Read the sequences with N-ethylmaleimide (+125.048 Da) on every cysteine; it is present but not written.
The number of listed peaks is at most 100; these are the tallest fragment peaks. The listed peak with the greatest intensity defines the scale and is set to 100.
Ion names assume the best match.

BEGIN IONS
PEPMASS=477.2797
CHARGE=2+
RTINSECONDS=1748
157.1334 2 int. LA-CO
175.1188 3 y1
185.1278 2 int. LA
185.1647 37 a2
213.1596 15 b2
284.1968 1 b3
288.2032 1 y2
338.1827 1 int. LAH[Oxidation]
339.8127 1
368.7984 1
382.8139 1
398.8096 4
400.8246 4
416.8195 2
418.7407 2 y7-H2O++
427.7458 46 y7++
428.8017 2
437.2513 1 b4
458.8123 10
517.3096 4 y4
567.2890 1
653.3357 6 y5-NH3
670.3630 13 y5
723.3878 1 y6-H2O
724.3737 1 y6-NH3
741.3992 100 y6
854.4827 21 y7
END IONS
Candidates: {"VLAH[Oxidation]TQIR": 0.90}
Mods: oxidation on H4; Molecular formula: C41H72N14O12; Calculated monoisotopic mass: 952.5454 Da; Bond coverage: 6 of 7

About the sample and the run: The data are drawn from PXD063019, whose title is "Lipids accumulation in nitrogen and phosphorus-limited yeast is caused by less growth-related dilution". Species in the dataset: Yarrowia lipolytica and Rhodotorula toruloides. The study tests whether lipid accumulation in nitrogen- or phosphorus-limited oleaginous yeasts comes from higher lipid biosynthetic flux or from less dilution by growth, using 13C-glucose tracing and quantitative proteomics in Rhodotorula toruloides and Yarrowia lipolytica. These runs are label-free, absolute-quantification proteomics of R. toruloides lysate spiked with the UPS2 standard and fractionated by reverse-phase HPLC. Sample conditions: strain: IFO0880; material: cells; method: label-free data-dependent acquisition, Orbitrap Fusion Lumos. Proteins were proteolysed with trypsin. Peptide fragmentation: HCD.